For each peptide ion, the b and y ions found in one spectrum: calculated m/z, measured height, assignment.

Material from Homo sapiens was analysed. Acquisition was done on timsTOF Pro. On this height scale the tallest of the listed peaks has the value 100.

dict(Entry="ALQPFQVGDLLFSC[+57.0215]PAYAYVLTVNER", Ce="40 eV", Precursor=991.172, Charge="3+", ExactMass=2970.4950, mz=[418.20, 517.27, 618.32, 698.37, 731.40, 784.44, 830.47, 993.54, 1064.57, 1182.65], RelativeIntensity=[39, 57, 83, 100, 71, 84, 18, 77, 59, 66], annotation=["y3", "y4", "y5", "y12^2", "y6", "b7", "y7", "y8", "y9", "b11"])

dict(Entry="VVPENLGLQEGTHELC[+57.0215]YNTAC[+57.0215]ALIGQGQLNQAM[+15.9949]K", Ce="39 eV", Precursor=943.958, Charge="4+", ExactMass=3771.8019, mz=[294.15, 365.19, 493.24, 545.77, 602.31, 607.29, 652.37, 658.85, 709.39, 720.37, 848.43, 905.45, 1027.49, 1033.51, 1090.53, 1113.53, 1135.54, 1203.61, 1268.59, 1342.15], RelativeIntensity=[55, 40, 31, 44, 48, 100, 36, 50, 65, 19, 33, 66, 27, 5, 63, 48, 17, 19, 49, 40], annotation=["y2", "y3", "y4", "y10^2", "y11^2", "y5", "b6", "y12^2", "b7", "y6", "y7", "y8", "b18^2", "y9", "y10", "b20^2", "y20^2", "y11", "y22^2", "b24^2"])

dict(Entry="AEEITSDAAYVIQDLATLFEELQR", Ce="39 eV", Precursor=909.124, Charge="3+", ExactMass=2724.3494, mz=[330.13, 416.26, 443.21, 467.75, 544.26, 545.30, 631.29, 674.35, 731.88, 817.36, 821.42, 888.39, 934.50, 990.53, 1035.55, 1051.46, 1106.58, 1150.53, 1219.67, 1462.75, 1506.70], RelativeIntensity=[90, 36, 39, 68, 19, 100, 33, 96, 85, 54, 94, 58, 40, 23, 86, 14, 29, 27, 22, 22, 51], annotation=["b3", "y3", "b4", "y7^2", "b5", "y4", "b6", "y5", "y12^2", "b8", "y6", "b9", "y7", "y17^2", "y8", "b10", "y9", "b11", "y10", "y12", "b14"])

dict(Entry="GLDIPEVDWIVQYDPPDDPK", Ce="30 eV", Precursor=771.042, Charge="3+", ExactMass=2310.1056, mz=[244.17, 286.14, 399.22, 587.27, 668.33, 724.39, 783.35, 839.41, 843.90, 946.42, 956.95, 1025.49, 1074.47, 1138.58, 1365.70], RelativeIntensity=[52, 53, 91, 82, 100, 38, 68, 48, 54, 87, 37, 61, 47, 30, 32], annotation=["y2", "b3", "b4", "y10^2", "y6", "b7", "y7", "b8", "y14^2", "y8", "y16^2", "b9", "y9", "b10", "b12"])

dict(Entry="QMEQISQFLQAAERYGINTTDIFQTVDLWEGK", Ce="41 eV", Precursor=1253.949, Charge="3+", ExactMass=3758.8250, mz=[519.26, 630.29, 632.34, 747.37, 940.48], RelativeIntensity=[83, 57, 49, 65, 100], annotation=["y4", "b5", "y5", "y6", "y16^2"])

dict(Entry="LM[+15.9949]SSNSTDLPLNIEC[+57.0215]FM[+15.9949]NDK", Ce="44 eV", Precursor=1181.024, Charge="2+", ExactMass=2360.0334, mz=[376.18, 523.22, 549.23, 636.27, 670.29, 737.31, 830.32, 852.34, 959.36, 965.42, 1072.44, 1175.56, 1396.62], RelativeIntensity=[52, 100, 72, 53, 52, 65, 32, 41, 45, 37, 47, 61, 38], annotation=["y3", "y4", "b5", "b6", "y5", "b7", "y6", "b8", "y7", "b9", "y8", "b11", "y11"])

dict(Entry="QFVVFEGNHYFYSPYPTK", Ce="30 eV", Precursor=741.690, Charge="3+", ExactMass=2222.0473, mz=[276.13, 345.21, 346.68, 375.20, 474.27, 508.28, 529.76, 583.28, 605.33, 611.29, 621.34, 651.81, 692.36, 708.83, 737.34, 801.86, 855.42, 875.40, 924.93, 974.47, 1002.49, 1048.00, 1058.51, 1165.56, 1221.57], RelativeIntensity=[54, 65, 50, 100, 29, 28, 38, 47, 25, 38, 48, 51, 43, 38, 46, 57, 35, 35, 56, 89, 48, 16, 25, 17, 11], annotation=["b2", "y3", "y6^2", "b3", "b4", "y4", "b9^2", "y9^2", "y5", "b10^2", "b5", "y10^2", "y6", "y11^2", "y12^2", "y13^2", "y7", "y14^2", "y15^2", "y16^2", "y8", "y17^2", "b9", "y9", "b10"])

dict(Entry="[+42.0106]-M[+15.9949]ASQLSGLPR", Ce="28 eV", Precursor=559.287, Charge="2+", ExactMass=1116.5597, mz=[272.17, 476.18, 529.31, 589.27, 642.39, 770.45], RelativeIntensity=[69, 56, 19, 96, 28, 100], annotation=["y2", "b4", "y5", "b5", "y6", "y7"])

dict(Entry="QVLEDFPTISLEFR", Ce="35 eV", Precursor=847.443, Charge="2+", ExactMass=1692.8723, mz=[228.13, 322.19, 341.22, 451.23, 470.26, 564.31, 585.29, 651.35, 732.36, 764.43, 829.41, 865.48, 962.53, 1043.54, 1109.60, 1224.63, 1353.67, 1372.70, 1466.75], RelativeIntensity=[57, 86, 73, 64, 88, 100, 72, 59, 43, 15, 78, 54, 50, 28, 78, 62, 27, 15, 17], annotation=["b2", "y2", "b3", "y3", "b4", "y4", "b5", "y5", "b6", "y6", "b7", "y7", "y8", "b9", "y9", "y10", "y11", "b12", "y12"])

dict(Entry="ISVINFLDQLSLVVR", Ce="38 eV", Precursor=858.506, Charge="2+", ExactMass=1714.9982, mz=[373.26, 413.28, 486.34, 527.32, 573.37, 674.39, 686.46, 787.47, 814.51, 902.50, 929.54, 1042.63, 1143.64, 1189.69, 1303.74], RelativeIntensity=[100, 80, 42, 42, 88, 49, 43, 21, 96, 54, 74, 24, 65, 63, 51], annotation=["y3", "b4", "y4", "b5", "y5", "b6", "y6", "b7", "y7", "b8", "y8", "y9", "b10", "y10", "y11"])

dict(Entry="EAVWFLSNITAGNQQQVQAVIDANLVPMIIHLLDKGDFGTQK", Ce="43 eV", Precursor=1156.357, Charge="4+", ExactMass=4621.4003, mz=[300.16, 486.23, 580.31, 633.30, 746.39, 752.36, 833.42, 880.45, 947.46, 1013.06, 1060.55, 1105.60, 1161.59, 1163.12, 1232.63, 1269.19, 1289.65], RelativeIntensity=[41, 100, 62, 40, 44, 75, 45, 31, 50, 83, 19, 48, 61, 7, 40, 52, 19], annotation=["b3", "b4", "y5", "b5", "b6", "y7", "b7", "y8", "b8", "y18^2", "b9", "y20^2", "b10", "y21^2", "b11", "y23^2", "b12"])